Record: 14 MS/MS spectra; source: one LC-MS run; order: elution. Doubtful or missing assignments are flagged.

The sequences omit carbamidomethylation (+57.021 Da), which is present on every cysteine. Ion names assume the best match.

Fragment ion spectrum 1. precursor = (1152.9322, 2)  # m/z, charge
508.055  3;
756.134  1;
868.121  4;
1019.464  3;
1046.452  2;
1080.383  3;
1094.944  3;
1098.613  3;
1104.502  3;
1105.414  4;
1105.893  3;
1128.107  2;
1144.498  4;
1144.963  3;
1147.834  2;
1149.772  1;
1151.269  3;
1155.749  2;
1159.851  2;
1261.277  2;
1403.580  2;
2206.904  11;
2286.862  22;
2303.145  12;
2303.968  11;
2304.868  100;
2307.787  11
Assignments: none made
Candidates, best first: not identified
Observed mass: 2303.850 Da

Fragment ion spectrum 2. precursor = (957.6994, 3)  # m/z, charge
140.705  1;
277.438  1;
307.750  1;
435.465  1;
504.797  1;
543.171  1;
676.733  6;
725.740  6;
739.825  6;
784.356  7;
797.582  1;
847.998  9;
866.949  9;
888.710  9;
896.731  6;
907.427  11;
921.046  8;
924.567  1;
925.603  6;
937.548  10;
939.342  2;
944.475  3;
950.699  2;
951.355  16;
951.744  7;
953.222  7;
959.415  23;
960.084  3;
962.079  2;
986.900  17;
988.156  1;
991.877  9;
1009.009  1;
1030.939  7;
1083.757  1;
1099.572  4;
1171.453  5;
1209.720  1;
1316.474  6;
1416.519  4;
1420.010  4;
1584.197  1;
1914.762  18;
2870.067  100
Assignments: none made
Candidates, best first: no reliable match
Observed mass: 2870.076 Da

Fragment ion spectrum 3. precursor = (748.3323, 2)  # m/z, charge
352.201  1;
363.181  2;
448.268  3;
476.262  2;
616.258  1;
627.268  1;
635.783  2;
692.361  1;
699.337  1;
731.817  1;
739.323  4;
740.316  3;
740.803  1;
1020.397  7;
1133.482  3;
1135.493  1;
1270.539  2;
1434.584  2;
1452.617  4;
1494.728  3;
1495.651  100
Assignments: none made
Candidates, best first: unassigned
Observed mass: 1494.650 Da

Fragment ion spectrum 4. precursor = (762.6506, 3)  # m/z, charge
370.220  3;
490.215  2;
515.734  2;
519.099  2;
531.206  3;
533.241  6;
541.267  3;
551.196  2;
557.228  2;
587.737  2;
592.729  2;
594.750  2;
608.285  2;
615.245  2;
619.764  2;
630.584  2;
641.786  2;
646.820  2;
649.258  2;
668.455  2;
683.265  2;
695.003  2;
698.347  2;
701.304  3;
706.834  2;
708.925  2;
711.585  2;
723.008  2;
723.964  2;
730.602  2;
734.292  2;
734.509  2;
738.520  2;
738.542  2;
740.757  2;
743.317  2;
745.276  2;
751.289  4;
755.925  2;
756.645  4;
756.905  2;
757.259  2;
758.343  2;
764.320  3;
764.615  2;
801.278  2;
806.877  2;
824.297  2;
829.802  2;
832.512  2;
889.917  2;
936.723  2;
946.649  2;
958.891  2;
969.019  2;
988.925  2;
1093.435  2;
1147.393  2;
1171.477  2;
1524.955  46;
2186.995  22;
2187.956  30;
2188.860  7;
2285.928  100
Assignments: none made
Candidates, best first: unassigned
Observed mass: 2284.930 Da

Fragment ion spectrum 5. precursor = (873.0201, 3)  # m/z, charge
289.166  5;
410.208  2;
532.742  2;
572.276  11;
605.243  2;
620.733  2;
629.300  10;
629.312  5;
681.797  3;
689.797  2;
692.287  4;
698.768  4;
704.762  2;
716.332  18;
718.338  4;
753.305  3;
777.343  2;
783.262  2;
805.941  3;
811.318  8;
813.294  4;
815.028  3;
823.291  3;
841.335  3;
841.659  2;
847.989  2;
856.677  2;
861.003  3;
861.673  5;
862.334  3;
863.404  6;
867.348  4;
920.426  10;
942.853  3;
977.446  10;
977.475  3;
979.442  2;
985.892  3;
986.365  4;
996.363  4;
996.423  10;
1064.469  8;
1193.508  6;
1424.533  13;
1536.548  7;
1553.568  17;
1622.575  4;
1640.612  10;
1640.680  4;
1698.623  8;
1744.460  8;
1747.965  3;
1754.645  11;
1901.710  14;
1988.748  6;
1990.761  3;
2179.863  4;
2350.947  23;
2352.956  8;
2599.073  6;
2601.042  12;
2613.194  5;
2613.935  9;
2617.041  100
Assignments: none made
Candidates, best first: no peptide assigned
Observed mass: 2616.038 Da

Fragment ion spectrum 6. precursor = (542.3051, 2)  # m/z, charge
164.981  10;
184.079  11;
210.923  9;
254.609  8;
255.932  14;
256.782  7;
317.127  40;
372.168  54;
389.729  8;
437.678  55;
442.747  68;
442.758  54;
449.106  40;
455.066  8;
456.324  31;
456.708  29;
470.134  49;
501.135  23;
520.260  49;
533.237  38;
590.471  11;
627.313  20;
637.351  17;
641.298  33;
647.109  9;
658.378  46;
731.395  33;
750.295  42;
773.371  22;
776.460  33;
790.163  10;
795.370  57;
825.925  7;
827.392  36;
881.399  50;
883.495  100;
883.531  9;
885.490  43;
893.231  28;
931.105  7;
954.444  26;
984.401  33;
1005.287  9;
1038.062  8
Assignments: y(4) = 456.32 | y(6) +SD = 658.38 | y(8) +PQ = 883.50
Candidates, best first:
#1 SLPQSDPVLK: 0.70
Observed mass: 1082.596 Da

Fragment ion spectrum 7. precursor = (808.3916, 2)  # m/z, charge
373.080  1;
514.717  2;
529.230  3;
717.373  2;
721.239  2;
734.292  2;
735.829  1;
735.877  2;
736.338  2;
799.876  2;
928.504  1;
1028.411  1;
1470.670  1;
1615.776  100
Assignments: none made
Candidates, best first: unidentified
Observed mass: 1614.769 Da

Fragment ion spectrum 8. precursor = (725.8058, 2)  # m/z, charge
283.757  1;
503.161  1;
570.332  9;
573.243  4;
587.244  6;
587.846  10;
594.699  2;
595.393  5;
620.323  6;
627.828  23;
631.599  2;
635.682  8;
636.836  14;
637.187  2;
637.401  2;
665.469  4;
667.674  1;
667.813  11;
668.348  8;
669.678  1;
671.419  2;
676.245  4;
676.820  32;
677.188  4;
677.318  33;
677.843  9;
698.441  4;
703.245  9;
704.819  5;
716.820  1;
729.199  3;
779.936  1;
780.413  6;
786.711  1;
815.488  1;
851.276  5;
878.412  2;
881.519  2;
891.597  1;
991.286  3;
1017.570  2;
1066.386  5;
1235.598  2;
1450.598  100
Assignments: none made
Candidates, best first: no peptide assigned
Observed mass: 1449.597 Da

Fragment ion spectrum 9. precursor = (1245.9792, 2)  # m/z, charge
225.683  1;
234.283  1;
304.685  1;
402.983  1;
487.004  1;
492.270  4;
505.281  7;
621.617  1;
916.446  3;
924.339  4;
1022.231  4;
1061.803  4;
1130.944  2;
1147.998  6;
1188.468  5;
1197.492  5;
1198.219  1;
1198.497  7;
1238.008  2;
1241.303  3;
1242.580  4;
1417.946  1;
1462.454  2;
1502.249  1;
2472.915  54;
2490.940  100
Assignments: none made
Candidates, best first: none found
Observed mass: 2489.944 Da

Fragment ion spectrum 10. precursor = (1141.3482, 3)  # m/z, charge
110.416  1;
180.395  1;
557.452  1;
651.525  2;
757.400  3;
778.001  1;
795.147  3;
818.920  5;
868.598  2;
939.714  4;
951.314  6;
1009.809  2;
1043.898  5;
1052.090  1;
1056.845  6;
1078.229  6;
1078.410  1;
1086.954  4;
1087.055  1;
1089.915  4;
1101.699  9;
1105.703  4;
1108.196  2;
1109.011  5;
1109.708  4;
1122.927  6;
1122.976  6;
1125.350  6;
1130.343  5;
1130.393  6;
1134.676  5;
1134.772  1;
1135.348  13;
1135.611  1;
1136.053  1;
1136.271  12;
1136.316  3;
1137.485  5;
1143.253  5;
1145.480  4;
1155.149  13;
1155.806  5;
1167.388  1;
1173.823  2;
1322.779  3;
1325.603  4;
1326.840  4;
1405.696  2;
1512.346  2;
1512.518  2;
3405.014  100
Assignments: none made
Candidates, best first: unidentified
Observed mass: 3421.023 Da

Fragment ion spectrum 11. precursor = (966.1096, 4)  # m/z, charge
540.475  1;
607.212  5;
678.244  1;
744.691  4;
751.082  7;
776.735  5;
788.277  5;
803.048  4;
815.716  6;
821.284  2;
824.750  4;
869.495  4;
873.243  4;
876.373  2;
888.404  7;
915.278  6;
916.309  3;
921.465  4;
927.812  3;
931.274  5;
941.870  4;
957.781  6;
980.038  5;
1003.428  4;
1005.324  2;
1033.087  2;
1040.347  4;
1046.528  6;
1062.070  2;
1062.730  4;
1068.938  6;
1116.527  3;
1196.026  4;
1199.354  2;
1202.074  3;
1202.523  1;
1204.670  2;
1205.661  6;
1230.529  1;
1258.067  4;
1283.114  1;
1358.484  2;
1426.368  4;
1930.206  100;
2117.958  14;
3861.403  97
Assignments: none made
Candidates, best first: none found
Observed mass: 3860.409 Da

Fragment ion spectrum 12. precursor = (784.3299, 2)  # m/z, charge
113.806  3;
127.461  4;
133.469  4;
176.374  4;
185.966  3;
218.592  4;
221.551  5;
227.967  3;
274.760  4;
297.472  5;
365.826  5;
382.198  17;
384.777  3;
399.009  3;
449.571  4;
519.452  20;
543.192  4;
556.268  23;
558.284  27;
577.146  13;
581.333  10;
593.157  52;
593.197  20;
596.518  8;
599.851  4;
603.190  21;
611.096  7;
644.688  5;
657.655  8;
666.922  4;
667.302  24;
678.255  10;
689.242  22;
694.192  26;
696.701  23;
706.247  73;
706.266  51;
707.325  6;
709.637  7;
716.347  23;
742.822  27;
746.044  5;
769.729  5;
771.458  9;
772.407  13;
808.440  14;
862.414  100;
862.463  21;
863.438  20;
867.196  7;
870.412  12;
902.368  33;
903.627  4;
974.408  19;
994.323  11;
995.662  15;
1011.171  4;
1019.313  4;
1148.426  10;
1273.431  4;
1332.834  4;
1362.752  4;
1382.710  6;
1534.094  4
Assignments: none made
Candidates, best first: no reliable match
Observed mass: 1566.645 Da

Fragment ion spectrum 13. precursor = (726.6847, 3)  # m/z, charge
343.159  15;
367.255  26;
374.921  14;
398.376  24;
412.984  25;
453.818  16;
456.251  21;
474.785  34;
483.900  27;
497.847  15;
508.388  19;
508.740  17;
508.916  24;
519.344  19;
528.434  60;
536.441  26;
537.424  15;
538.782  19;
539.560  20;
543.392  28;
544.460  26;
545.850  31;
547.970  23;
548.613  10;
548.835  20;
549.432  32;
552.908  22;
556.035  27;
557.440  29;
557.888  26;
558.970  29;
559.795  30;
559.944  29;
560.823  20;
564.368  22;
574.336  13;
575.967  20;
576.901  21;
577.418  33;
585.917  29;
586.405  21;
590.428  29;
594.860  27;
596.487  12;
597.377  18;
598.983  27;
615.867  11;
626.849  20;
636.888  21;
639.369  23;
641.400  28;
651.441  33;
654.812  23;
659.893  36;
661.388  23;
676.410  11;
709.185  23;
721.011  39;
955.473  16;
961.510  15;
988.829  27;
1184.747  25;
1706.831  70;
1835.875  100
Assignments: y(11)^2+ = 654.81 | y(15) = 1706.83 | y(16) +E = 1835.88 | b(4) = 343.16 | parent-NH3^3+ = 721.01
Candidates, best first:
#1 GDVAEGDLIEHFSQFGTVEK: 0.20
#2 KGRCVEPETANGDQGSFINV: 0.05
Another sequence also explains some of the peaks.
Observed mass: 2177.032 Da

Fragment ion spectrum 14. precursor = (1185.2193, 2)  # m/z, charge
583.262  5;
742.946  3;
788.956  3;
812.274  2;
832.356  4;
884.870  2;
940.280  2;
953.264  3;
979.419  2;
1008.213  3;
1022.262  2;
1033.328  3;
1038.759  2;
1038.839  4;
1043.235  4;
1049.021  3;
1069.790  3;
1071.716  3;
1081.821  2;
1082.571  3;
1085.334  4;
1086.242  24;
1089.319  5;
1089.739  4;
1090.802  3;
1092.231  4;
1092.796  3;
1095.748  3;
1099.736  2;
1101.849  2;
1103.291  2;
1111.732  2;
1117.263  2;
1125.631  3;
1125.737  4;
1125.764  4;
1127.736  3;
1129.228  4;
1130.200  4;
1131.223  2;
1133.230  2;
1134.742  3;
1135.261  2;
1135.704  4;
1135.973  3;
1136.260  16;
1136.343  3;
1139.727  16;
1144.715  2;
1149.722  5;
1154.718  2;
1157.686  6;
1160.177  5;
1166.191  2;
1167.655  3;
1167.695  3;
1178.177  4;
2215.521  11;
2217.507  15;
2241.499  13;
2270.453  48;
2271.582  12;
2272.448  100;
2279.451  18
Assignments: y(10) = 1154.72 | y(20)^2+ = 1135.70
Candidates, best first:
#1 VHIQPVITDLVKGLLPRLTEK: 0.55
Observed mass: 2368.424 Da

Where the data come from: Taxon: Homo sapiens. Lysate digested with EasyPep Mini kit; phosphopeptides enriched with High-Select TiO2 kit; LC-MS/MS. Conditions of this sample: strain: HEK293T; material: cell lysate; extract: TiO2 phosphopeptide enrichment. Digestion: trypsin.